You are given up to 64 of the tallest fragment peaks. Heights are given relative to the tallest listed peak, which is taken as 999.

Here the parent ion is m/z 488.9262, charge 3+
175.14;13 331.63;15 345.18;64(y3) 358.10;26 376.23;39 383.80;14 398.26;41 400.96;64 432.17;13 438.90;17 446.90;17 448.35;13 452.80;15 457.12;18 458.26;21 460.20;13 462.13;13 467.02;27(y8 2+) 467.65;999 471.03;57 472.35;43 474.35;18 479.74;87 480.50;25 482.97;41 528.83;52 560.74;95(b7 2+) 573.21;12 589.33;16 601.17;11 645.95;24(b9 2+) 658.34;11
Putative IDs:
- (tmt)-RM(ox)ETELDGLR (prob. 0.90)
Modifications: a TMT 6/10/11-plex tag on the N-terminus and oxidation on M2
Chemical formula: C57[13C]4H106N17[15N]O21S
Precursor error: -2.6 ppm
Explained intensity: 11%
Bond coverage: 3 of 9
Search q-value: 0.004

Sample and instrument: Species sampled: Rattus norvegicus. The sample: strain: Han Wistar (RjHan:WI); time: 12 weeks on diet; diet: CDAA and CSAA animals mixed in one TMT plex. The proteins had been digested by trypsin. MS2 spectra: CID, acquired on Orbitrap Fusion Lumos. Low-resolution MS/MS; allow 0.5 m/z on fragment masses.